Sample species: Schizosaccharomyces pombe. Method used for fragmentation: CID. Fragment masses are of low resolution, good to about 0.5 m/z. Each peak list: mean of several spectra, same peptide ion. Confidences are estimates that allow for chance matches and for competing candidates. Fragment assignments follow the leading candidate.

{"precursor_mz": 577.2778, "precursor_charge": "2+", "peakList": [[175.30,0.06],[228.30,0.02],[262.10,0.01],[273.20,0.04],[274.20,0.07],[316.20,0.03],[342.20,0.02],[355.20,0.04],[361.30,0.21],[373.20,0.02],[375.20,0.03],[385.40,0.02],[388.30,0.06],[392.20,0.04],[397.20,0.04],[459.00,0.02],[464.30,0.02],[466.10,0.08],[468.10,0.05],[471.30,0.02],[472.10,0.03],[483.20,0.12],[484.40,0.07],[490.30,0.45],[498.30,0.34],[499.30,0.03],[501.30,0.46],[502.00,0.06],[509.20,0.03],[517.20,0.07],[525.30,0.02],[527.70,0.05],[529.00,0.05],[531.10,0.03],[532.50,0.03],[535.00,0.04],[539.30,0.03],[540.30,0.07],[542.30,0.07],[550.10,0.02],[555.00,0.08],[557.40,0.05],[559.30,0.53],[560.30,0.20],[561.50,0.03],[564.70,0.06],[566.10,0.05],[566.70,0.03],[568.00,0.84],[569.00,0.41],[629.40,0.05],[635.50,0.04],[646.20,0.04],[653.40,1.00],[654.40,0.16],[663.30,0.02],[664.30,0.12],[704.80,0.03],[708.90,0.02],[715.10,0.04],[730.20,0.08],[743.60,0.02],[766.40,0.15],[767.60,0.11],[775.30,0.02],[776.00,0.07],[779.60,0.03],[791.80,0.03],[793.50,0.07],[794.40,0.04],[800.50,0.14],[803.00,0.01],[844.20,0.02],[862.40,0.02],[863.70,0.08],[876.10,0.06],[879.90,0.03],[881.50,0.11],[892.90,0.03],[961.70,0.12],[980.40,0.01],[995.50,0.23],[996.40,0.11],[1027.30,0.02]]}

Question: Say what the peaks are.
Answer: 175.30: y1+ | 274.20: y2+ | 361.30: y3+ | 490.30: y4+ | 653.40: y5+ | 766.40: y6+ | 881.50: y7+ | 995.50: y8+ | 498.30: y8++ | 273.20: b3+ | 388.30: b4+ | 501.30: b5+ | 664.30: b6+ | 793.50: b7+ | 483.20: b5-H2O+ | 862.40: b8-H2O+ | 568.00: precursor-H2O++ | 654.40: y5+ 13C | 794.40: b7+ 13C | 996.40: y8+ 13C

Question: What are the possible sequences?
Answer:
1. SANDLYESVR (99%)

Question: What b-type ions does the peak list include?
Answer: b3, b4, b5, b6 and b7.

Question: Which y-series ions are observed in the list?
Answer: y1, y2, y3, y4, y5, y6, y7 and y8.